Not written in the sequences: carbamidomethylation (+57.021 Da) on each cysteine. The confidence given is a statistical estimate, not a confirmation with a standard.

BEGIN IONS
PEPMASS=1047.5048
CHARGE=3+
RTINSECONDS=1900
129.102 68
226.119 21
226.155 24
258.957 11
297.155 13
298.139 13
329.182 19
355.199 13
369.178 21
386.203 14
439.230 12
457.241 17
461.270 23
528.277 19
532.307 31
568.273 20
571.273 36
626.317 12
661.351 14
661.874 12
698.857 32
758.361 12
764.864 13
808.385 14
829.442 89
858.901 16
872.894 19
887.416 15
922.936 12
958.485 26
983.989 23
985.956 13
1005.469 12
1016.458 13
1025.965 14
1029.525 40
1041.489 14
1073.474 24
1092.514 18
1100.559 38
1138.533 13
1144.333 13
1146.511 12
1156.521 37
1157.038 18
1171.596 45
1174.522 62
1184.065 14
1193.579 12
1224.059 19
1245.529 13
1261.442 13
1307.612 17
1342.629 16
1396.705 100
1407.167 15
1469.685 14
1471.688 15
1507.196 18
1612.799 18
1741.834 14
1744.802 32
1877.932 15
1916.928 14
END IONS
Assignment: KAEGAATEEEGTPKESEPQAAAEPAEAKEGK
Confidence: confident, 99%
Modified residues: none | Mass error: +4.2 ppm | Observed mass: 3139.493 Da | Order taken from the database: K1-E3, T7-E8, P13-K14, S16-E17, P18-Q19, P24-A25, K28-K31
Fragment ions: 461.270 y(4), 532.307 y(5), 661.351 y(6), 829.442 y(8), 958.485 y(9), 1029.525 y(10), 1100.559 y(11), 1171.596 y(12), 1396.705 y(14), 698.857 y(14)^2, 1741.834 y(17), 983.989 y(19)^2, 1342.629 y(26)^2, 329.182 b(3), 386.203 b(4), 457.241 b(5), 528.277 b(6), 758.361 b(8), 887.416 b(9), 1016.458 b(10), 1073.474 b(11), 1174.522 b(12), 764.864 b(15)^2, 1744.802 b(17), 872.894 b(17)^2, 1156.521 b(23)^2, 129.102 y(1)-H2O, 369.178 b(4)-NH3, 439.230 b(5)-H2O, 1041.489 precursor-H2O^3, 226.119 internal-PQ, 226.155 internal-PK, 297.155 internal-PQA, 298.139 internal-AEP, 355.199 internal-PKE, 568.273 internal-PQAAAE, 571.273 internal-PKESE, 626.317 internal-PAEAKE

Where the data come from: This sample is of Homo sapiens origin. Sample conditions: clinical group: histologically normal; time: adult; material: frontal cortex; extract: basic reversed-phase peptide fractionation; method: basic reversed-phase fractionation, LTQ Orbitrap Elite; fraction: 01. The proteins underwent trypsin digestion. The data were collected using HCD fragmentation.